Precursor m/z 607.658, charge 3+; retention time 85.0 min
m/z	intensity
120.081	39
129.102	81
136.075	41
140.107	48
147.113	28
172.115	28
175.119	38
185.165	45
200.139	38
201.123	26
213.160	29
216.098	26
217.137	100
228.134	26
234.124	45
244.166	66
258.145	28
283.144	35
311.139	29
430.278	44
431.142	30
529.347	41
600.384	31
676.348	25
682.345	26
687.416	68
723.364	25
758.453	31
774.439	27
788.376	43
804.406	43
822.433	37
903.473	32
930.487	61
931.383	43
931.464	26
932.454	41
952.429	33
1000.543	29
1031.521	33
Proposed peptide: MK[+56.0262]QHAAVLEEGVLDPK [40%]
Precursor neutral mass: 1819.952 Da
Explained peaks: 147.113 = y1 | 244.166 = y2 | 723.364 = b6 | 822.433 = b7 | 129.102 = y1-18 | 804.406 = b7-18

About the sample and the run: Species in the dataset: Escherichia coli and Homo sapiens. Sample conditions: strain: A549; material: cells; treatment: 4% formaldehyde fixation; dose: 1 mM labeling reagent; time: 30 min labeling; medium: Ham's F-12K with 10% FBS. Enzymatic digestion was performed using trypsin. Fragment spectra were generated by HCD and measured on Orbitrap Eclipse.